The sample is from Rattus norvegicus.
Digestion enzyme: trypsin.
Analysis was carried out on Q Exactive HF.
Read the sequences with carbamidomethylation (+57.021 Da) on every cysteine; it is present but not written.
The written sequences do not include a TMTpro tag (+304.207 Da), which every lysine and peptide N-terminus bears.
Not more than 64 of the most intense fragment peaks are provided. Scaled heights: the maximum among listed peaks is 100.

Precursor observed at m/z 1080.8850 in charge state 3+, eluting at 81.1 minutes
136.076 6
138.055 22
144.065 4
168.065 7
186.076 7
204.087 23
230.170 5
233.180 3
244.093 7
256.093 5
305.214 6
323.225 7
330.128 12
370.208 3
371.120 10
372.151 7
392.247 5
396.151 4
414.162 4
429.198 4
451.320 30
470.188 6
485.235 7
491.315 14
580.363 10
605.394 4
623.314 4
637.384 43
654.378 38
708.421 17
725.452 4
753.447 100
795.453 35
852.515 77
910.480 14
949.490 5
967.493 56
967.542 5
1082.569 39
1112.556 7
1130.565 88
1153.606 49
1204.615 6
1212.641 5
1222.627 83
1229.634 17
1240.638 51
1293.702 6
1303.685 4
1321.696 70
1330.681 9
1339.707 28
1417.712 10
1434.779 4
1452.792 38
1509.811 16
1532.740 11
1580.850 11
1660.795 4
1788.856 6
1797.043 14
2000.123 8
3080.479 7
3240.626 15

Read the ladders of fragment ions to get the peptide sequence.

Precursor: m/z 1080.8850; charge: 3+; neutral mass: 3239.633 Da.

y series, C-terminal residue first, counted from water plus a proton (19.018):
y1 451.320: +432.302 = K(+304.21)
y2 580.363: +129.043 = E
y3 637.384: +57.021 = G
y4 708.421: +71.037 = A
y5 795.453: +87.032 = S
y6 910.480: +115.027 = D
y7 967.493: +57.013 = G
y8 1130.565: +163.072 = Y
y9 1229.634: +99.069 = V
y10 1330.681: +101.047 = T
y11 1417.712: +87.031 = S
y12 1532.740: +115.028 = D
y13 1660.795: +128.055 = Q
y? 1788.856: +128.061 = a gap (could be Q, or A + G, in either order)
From the end of the y ladder to the whole peptide (MH+): 1451.78 = an open gap

Reading from the N-terminal end, the b series starts at a proton (1.007):
b1 392.247: +391.240 = S with the terminal +304.21
b2 491.315: +99.068 = V
b3 654.378: +163.063 = Y
b4 753.447: +99.069 = V
b5 852.515: +99.068 = V
b6 967.542: +115.027 = D
b7 1082.569: +115.027 = D
b8 1153.606: +71.037 = A
b9 1240.638: +87.032 = S
b10 1339.707: +99.069 = V
b11 1452.792: +113.085 = L/I
b12 1509.811: +57.019 = G
b13 1580.850: +71.039 = A

Answer: the peptide is SVYVVDDASVLGAQDSTVYGDSAGEK, with calculated mass 3239.633 Da. The mass differences alone cannot distinguish L from I.

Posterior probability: 99%
Assigned peaks: y1+ (451.320); y2+ (580.363); y3+ (637.384); y4+ (708.421); y5+ (795.453); y6+ (910.480); y7+ (967.493); y8+ (1130.565); y9+ (1229.634); y10+ (1330.681); y11+ (1417.712); y12+ (1532.740); y13+ (1660.795); y15+ (1788.856); b1+ (392.247); b2+ (491.315); b3+ (654.378); b4+ (753.447); b5+ (852.515); b6+ (967.542); b7+ (1082.569); b8+ (1153.606); b9+ (1240.638); b10+ (1339.707); b11+ (1452.792); b12+ (1509.811); b13+ (1580.850); y7-H2O+ (949.490); y8-H2O+ (1112.556); b9-H2O+ (1222.627); b10-H2O+ (1321.696); b11-H2O+ (1434.779); a4+ (725.452); a9+ (1212.641); precursor+ (3240.626); QD internal (244.093); VDD internal (330.128); LGAQ internal (370.208); GAQD internal (372.151); VVDD internal (429.198); Imm-Y (136.076); whole tag (305.214)